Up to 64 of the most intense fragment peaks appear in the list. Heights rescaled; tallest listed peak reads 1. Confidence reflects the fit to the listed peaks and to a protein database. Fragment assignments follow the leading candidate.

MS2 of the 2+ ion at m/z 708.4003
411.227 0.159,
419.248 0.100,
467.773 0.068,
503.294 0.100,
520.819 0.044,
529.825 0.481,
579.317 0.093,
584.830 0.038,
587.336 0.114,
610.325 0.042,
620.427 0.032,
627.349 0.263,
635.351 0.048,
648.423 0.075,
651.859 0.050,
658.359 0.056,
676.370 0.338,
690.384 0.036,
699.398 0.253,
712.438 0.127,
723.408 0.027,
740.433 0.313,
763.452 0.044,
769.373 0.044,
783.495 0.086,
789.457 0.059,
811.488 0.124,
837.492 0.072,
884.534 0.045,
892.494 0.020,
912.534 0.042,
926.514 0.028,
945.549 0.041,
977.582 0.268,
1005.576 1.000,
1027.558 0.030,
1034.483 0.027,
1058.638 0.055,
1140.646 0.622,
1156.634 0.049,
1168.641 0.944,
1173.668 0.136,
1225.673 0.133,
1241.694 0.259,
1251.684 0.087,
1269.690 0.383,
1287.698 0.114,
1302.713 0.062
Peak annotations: 411.227 y3 +YTK | 579.317 y5 +PA | 676.370 y6 +P | 789.457 y7 +I | 945.549 y8 +R | 1058.638 y9 +L | 529.825 y9(2+) | 1173.668 y10 +D | 587.336 y10(2+) | 1302.713 y11 +E | 651.859 y11(2+) | 627.349 b5 | 740.433 b6 +I | 837.492 b7 +P | 419.248 b7(2+) | 467.773 b8(2+) +P | 1005.576 b9 +A | 503.294 b9(2+) | 1168.641 b10 +Y | 584.830 b10(2+) | 1269.690 b11 +T | 635.351 b11(2+) | 658.359 y6-H2O | 520.819 y9-H2O(2+) | 1156.634 y10-NH3 | 610.325 b5-NH3 | 723.408 b6-NH3 | 1251.684 b11-H2O | 712.438 a6 | 977.582 a9 | 1140.646 a10 | 1241.694 a11 | 699.398 p-H2O(2+)
Proposed peptide: LEDLRIPPAYTK (confidence 99%)
Molecular formula: C65H106N16O19; Share of listed intensity explained: 88%; Backbone bonds with an ion: 11 of 11; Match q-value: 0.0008; Observed mass: 1414.786 Da; Stretches of unproven order: none

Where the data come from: Source organism: Arabidopsis thaliana. Conditions of this sample: strain: Col-0; time: 2.5 weeks growth; medium: soil, 16 hour photoperiod. Cleaved with trypsin. Acquisition was done on Q Exactive.